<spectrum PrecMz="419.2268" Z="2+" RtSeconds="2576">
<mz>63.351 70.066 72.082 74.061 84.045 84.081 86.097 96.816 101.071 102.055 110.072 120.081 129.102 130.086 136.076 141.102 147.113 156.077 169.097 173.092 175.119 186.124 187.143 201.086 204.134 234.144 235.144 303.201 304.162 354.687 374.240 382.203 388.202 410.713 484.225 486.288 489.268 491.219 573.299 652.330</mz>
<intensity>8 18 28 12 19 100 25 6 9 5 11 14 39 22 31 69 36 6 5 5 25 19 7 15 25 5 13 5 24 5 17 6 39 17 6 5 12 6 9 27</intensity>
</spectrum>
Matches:
#1 [Carbamidomethyl]-KYDAGVK, probability 70%
#2 K[Carbamidomethyl]YDAGVK, probability 20%
Measured neutral mass: 836.439 Da
Identified fragments for the leading candidate: 72.082 V immonium, 84.081 K-NH3 immonium, 129.102 y1-H2O, 130.086 y1-NH3, 136.076 Y immonium, 147.113 y1, 186.124 b1, 303.201 y3, 374.240 y4, 410.713 p-NH3++, 489.268 y5, 652.330 y6

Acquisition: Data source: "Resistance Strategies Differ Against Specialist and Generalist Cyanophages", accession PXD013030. Recorded for this sample: organism: Synechococcus; treatment: cyanophage infection. Digested with trypsin. The measurements used Q Exactive as the mass spectrometer and HCD for fragmentation.